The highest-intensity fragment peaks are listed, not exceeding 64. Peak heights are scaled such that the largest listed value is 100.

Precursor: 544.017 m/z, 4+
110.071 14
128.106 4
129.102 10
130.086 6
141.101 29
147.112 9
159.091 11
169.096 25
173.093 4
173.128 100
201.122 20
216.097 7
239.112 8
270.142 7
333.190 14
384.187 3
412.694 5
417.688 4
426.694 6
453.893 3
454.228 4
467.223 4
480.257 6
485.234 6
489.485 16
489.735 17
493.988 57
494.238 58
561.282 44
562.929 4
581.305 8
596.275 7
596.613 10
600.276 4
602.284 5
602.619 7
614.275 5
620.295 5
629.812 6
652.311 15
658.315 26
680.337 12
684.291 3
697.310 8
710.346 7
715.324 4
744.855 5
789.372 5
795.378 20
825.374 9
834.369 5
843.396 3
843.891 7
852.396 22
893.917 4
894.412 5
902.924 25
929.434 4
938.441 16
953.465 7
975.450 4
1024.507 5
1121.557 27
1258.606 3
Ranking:
- SLPATNTETHPAKDETFWK, secure, 99%
PTMs: none
Matched intensity: 84%
Observed mass: 2172.039 Da
Residues the ladder does not order: S1-L2
Identified fragments:
110.071 14 H immonium
128.106 4 unassigned
129.102 10 y1-H2O
130.086 6 y1-NH3
141.101 29 int(PA-CO)
147.112 9 y1
159.091 11 W immonium
169.096 25 int(PA)
173.093 4 int(AT)
173.128 100 a2
201.122 20 b2
216.097 7 int(TN)
239.112 8 int(TH)
270.142 7 int(PAT)
333.190 14 y2
384.187 3 int(PATN)
412.694 5 unassigned
417.688 4 unassigned
426.694 6 unassigned
453.893 3 y11+++
454.228 4 y11+++ iso1
467.223 4 unassigned
480.257 6 y3
485.234 6 int(PATNT)
489.485 16 unassigned
489.735 17 unassigned
493.988 57 y17++++
494.238 58 y17++++ iso1
561.282 44 y9++
562.929 4 unassigned
581.305 8 y4
596.275 7 unassigned
596.613 10 unassigned
600.276 4 unassigned
602.284 5 y15+++
602.619 7 y15+++ iso1
614.275 5 int(PATNTE)
620.295 5 unassigned
629.812 6 y10++
652.311 15 unassigned
658.315 26 y17+++
680.337 12 y11++
684.291 3 unassigned
697.310 8 unassigned
710.346 7 y5
715.324 4 unassigned
744.855 5 y12++
789.372 5 unassigned
795.378 20 y13++
825.374 9 y6
834.369 5 unassigned
843.396 3 y14-H2O++
843.891 7 y14-NH3++
852.396 22 y14++
893.917 4 y15-H2O++
894.412 5 y15-NH3++
902.924 25 y15++
929.434 4 y16-H2O++
938.441 16 y16++
953.465 7 y7
975.450 4 unassigned
1024.507 5 y8
1121.557 27 y9
1258.606 3 y10

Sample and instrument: Organism: Homo sapiens. Fragmented using HCD.